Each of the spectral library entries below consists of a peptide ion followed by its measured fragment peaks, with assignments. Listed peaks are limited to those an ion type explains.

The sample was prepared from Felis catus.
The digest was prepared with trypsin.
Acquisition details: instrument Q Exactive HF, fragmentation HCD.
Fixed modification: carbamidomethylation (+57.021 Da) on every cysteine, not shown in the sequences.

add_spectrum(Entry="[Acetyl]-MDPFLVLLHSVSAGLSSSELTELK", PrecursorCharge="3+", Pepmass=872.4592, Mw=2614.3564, masses=np.array([197.129, 201.123, 213.087, 215.139, 216.097, 217.134, 225.099, 231.098, 245.129, 260.198, 289.086, 358.213, 360.155, 371.229, 386.139, 389.239, 457.281, 473.238, 490.289, 505.211, 533.205, 570.364, 603.371, 646.290, 683.446, 732.411, 745.350, 819.443, 906.478, 993.511, 1163.616, 1164.615, 1276.665, 1321.686, 1507.775, 1509.770]), heights=np.array([13, 15, 15, 13, 20, 74, 12, 12, 65, 46, 25, 37, 39, 13, 80, 15, 15, 15, 44, 26, 49, 12, 34, 40, 14, 14, 49, 42, 46, 100, 30, 31, 16, 36, 16, 15]), annotation=["internal-LT-H2O", "internal-LS", "internal-DP", "internal-LT", "internal-SAG", "internal-PF-CO", "internal-HS", "internal-TE", "internal-PF", "y_2", "b_2", "internal-PFL", "internal-DPF", "y_3-H2O", "b_3", "y_3", "internal-PFLV", "internal-DPFL", "y_4", "a_4", "b_4", "internal-PFLVL", "y_5", "b_5", "internal-PFLVLL", "y_6", "b_6", "y_7", "y_8", "y_9", "y_11", "y_11 iso1", "b_11-H2O", "y_13", "y_15", "b_14"])
Assignment confidence: secure, 99%

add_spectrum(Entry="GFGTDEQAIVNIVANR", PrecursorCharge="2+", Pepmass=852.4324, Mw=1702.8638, masses=np.array([120.081, 175.119, 177.102, 360.198, 459.271, 686.398, 785.466, 898.551, 969.586, 1097.650]), heights=np.array([100, 26, 12, 11, 9, 12, 21, 14, 21, 9]), annotation=["imm F", "y_1", "a_2", "y_3", "y_4", "y_6", "y_7", "y_8", "y_9", "y_10"])
Assignment confidence: secure, 99%

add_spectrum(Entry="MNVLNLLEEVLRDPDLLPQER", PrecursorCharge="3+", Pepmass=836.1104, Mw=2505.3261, masses=np.array([175.119, 185.166, 186.124, 213.161, 214.119, 226.119, 227.175, 228.134, 229.065, 246.091, 327.203, 341.219, 345.159, 512.244, 529.274, 642.356, 725.909, 755.442, 790.429, 854.949, 911.491, 967.523, 1016.538, 1025.051, 1081.595, 1407.764]), heights=np.array([36, 8, 10, 6, 9, 10, 8, 15, 14, 100, 6, 7, 34, 15, 20, 7, 8, 37, 10, 16, 22, 50, 6, 29, 24, 7]), annotation=["y_1", "internal-VL-CO", "internal-NV-CO", "internal-VL", "internal-NV", "internal-PQ", "internal-LL", "internal-LN", "b_2-NH3", "b_2", "internal-NVL", "internal-LNL", "b_3", "y_4-NH3", "y_4", "y_5", "y_12++", "y_6", "y_13++", "y_14++", "y_15++", "y_8", "y_17-NH3++", "y_17++", "y_18++", "b_12-NH3"])
Assignment confidence: secure, 99%